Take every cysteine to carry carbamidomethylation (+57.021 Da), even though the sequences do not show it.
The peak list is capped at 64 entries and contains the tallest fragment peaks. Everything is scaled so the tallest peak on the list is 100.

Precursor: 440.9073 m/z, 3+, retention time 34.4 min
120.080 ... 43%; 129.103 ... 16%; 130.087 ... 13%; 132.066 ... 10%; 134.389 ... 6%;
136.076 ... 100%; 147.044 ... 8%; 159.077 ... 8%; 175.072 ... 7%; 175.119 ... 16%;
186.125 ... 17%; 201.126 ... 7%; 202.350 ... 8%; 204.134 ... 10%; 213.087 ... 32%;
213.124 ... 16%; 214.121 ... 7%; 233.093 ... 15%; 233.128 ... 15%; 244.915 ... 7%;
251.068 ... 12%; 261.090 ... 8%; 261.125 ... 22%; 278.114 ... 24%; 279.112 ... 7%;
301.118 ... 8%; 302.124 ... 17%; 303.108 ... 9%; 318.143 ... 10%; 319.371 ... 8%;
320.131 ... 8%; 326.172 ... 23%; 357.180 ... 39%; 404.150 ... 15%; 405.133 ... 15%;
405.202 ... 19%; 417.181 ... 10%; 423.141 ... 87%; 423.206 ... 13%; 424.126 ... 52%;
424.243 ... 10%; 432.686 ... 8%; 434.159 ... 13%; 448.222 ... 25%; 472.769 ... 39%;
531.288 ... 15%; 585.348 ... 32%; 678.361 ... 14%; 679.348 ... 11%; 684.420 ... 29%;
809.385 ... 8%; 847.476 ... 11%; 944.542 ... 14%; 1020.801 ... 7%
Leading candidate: YNVPYVANKPR (prob. 99%)
PTMs: none; Molecular formula: C61H93N17O16; Monoisotopic mass: 1319.6986 Da; Precursor error: +1.1 ppm; Matched intensity: 31%; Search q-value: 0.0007; Observed mass: 1319.700 Da
Identified fragments: 175.119 is y1; 585.348 is y5; 684.420 is y6; 847.476 is y7; 424.243 is y7++; 944.542 is y8; 472.769 is y8++; 278.114 is b2; 261.090 is b2-NH3; 448.222 is YVAN internal; 136.076 is immonium Y

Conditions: The study covers Lathyrus oleraceus and Aspergillus oryzae RIB40. The sample: material: aqueous extract of colonized pea; time: 7 days; medium: whole yellow pea (solid-state fermentation). Peptides were produced with trypsin as the protease. Spectrometer: Orbitrap Exploris 480.